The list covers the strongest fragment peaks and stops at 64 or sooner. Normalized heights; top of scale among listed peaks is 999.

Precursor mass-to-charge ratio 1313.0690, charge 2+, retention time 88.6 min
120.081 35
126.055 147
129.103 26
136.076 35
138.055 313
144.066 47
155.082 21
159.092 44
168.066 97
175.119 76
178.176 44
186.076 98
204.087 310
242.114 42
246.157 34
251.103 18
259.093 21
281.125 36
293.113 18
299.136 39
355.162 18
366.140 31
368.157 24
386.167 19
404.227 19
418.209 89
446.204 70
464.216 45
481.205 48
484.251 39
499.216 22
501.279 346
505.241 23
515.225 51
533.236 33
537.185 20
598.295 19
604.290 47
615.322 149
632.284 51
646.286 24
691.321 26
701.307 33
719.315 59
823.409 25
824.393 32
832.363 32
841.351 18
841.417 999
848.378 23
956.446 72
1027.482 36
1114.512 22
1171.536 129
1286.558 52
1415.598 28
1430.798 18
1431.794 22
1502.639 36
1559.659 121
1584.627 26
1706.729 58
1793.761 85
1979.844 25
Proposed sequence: (+42.01)-ASPGSGFWSFGSEDGSADPENPGTAR, probability 0.99
Calculated monoisotopic mass: 2624.1052 Da
Precursor mass error: +7.0 ppm
Bond coverage: 19 of 25
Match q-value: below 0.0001
Organism: Mus musculus
Peak identities:
120.081,imm. F
155.082,internal PG
159.092,imm. W
175.119,y1
242.114,internal SPG
246.157,y2
299.136,internal PGSG
355.162,b4
404.227,y4
446.204,internal PGSGF
481.205,b6-H2O
484.251,y5-NH3
499.216,b6
501.279,y5
598.295,y6-NH3
615.322,y6
632.284,internal PGSGFW
646.286,b7
823.409,y8-H2O
824.393,y8-NH3
832.363,b8
841.417,y8
956.446,y9
1027.482,y10
1114.512,y11
1171.536,y12
1286.558,y13
1415.598,y14
1502.639,y15
1559.659,y16
1706.729,y17
1793.761,y18
1979.844,y19

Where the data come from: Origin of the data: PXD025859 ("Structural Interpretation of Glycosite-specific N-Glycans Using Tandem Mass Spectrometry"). Sample conditions: organism: Mus musculus; material: brain; treatment: untreated; extract: MAX glycopeptide enrichment. enzyme=trypsin. The fragmentation method was HCD, and the measurements were made on Orbitrap Fusion Lumos.